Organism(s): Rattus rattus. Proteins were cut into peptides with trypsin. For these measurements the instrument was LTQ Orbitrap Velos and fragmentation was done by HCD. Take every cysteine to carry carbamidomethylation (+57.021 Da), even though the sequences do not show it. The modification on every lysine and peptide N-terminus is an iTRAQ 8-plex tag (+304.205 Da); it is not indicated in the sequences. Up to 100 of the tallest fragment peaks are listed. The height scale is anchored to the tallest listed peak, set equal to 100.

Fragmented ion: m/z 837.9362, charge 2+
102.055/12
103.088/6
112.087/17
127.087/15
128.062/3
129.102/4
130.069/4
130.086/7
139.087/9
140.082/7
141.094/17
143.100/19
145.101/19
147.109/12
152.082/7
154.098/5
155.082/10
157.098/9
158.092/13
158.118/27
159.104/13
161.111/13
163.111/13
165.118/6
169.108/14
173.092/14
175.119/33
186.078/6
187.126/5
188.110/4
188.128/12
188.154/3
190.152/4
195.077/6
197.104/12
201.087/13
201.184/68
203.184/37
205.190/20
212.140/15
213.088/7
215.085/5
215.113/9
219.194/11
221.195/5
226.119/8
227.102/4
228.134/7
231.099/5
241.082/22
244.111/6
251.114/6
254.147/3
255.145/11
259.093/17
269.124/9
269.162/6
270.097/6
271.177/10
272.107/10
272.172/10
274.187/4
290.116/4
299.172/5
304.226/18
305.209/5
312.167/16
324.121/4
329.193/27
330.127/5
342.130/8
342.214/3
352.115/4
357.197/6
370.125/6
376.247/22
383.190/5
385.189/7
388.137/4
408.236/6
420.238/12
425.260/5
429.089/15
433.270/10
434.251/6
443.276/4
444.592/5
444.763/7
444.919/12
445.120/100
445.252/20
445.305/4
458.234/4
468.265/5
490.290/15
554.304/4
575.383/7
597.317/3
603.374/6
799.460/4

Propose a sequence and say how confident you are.
- AGGLAEEEERGPR | confident, 99%

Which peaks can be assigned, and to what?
[(175.119, "y1"), (272.172, "y2"), (329.193, "y3"), (376.247, "b1"), (433.270, "b2"), (490.290, "b3"), (603.374, "b4"), (158.092, "y1-NH3"), (255.145, "y2-NH3"), (312.167, "y3-NH3"), (468.265, "y4-NH3"), (597.317, "y5-NH3"), (575.383, "a4"), (102.055, "immonium E"), (112.087, "immonium R-NH3"), (305.209, "cleaved tag")]